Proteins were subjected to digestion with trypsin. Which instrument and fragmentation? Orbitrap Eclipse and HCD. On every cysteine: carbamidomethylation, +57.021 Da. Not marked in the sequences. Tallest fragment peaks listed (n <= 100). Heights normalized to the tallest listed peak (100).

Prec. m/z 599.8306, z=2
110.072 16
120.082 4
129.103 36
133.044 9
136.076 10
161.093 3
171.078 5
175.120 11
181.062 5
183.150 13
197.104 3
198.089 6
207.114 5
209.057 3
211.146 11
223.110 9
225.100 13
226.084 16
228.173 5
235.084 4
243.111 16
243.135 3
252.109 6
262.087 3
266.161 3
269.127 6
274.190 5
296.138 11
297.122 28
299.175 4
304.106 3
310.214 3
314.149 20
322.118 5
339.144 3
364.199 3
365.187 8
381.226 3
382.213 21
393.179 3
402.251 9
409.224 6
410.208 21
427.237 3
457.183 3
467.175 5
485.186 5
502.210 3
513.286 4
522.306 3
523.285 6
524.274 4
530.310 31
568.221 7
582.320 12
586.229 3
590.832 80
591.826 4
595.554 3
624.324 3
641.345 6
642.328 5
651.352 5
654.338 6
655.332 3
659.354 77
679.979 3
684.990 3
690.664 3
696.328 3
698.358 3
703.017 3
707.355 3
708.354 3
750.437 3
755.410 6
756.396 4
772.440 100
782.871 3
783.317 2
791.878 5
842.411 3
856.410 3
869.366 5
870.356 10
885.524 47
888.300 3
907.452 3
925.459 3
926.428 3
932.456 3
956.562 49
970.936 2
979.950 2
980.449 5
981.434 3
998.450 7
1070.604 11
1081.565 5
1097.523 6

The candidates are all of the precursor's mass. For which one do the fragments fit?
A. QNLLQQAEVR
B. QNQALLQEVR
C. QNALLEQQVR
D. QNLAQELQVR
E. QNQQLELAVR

Select C (QNALLEQQVR). A count of matched b and y ions gives 6 for A, 6 for B, 12 for C, 9 for D and 6 for E.

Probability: 0.99
Marked peaks: y1 at 175.120, b2-H2O at 225.100, b2-NH3 at 226.084, b2 at 243.111, int LE at 243.135, y2 at 274.190, b3-H2O at 296.138, b3-NH3 at 297.122, int NAL at 299.175, b3 at 314.149, y3 at 402.251, b4-H2O at 409.224, b4-NH3 at 410.208, b4 at 427.237, y4-NH3 at 513.286, b5-H2O at 522.306, y4 at 530.310, precursor-H2O^2 at 590.832, y5-H2O at 641.345, y5-NH3 at 642.328, b6-H2O at 651.352, y5 at 659.354, y6-NH3 at 755.410, y6 at 772.440, y7 at 885.524, y8 at 956.562, y9 at 1070.604